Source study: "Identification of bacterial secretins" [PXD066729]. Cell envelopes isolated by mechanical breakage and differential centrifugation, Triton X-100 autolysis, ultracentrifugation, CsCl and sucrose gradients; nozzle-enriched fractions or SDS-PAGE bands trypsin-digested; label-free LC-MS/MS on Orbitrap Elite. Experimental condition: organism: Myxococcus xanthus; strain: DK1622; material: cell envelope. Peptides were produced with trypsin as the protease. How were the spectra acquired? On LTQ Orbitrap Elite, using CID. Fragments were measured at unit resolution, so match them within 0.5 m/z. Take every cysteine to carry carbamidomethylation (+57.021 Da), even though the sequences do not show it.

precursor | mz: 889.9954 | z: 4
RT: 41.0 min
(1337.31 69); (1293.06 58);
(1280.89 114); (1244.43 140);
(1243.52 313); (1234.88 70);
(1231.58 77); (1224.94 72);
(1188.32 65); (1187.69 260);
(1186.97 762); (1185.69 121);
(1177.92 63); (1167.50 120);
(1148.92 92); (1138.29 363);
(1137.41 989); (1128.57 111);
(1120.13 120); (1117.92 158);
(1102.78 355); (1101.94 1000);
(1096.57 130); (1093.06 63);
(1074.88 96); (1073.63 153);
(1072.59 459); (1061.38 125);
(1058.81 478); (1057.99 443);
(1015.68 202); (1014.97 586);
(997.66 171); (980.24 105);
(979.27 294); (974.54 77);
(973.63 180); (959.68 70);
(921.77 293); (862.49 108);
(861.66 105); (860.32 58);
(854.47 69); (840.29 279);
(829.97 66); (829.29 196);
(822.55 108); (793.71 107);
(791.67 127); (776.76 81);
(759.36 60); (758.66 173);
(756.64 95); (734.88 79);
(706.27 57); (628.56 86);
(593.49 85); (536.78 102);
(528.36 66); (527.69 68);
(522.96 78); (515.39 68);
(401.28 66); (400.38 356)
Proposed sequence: ISADKGSNSLVIVASSADYKNIVQVIQQLDKPR, almost certain
Modifications: none
Backbone bonds with an ion: 18 of 32
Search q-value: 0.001
Protein match: General secretion pathway protein D (gspD, Q1D9E0)
Residues: 399-431
Measured neutral mass: 3555.952 Da
Annotated peaks:
1101.94 y_19^2
1137.41 y_20^2
1186.97 y_21^2
1072.59 b_11
1057.99 y_29^3 or y_18^2
400.38 y_3
1243.52 y_22^2
979.27 y_16^2
921.77 y_15^2
840.29 y_14^2
829.29 y_22^3
973.63 b_10
758.66 y_20^3
997.66 y_8
1117.92 b_22^2
1073.63 b_11 13C
1096.57 y_9
791.67 y_21^3
1061.38 b_21^2
1185.69 b_12
1167.50 b_23^2
1280.89 b_25^2
862.49 y_23^3
536.78 b_11^2
756.64 y_6 or b_16-18^2
1148.92 y_32^3
628.56 y_5
593.49 b_12^2
734.88 y_19^3
974.54 b_10 13C
1231.58 b_24^2
1224.94 y_10
1337.31 b_26^2
401.28 y_3 13C
1177.92 y_21-18^2
860.32 b_9
1293.06 y_23^2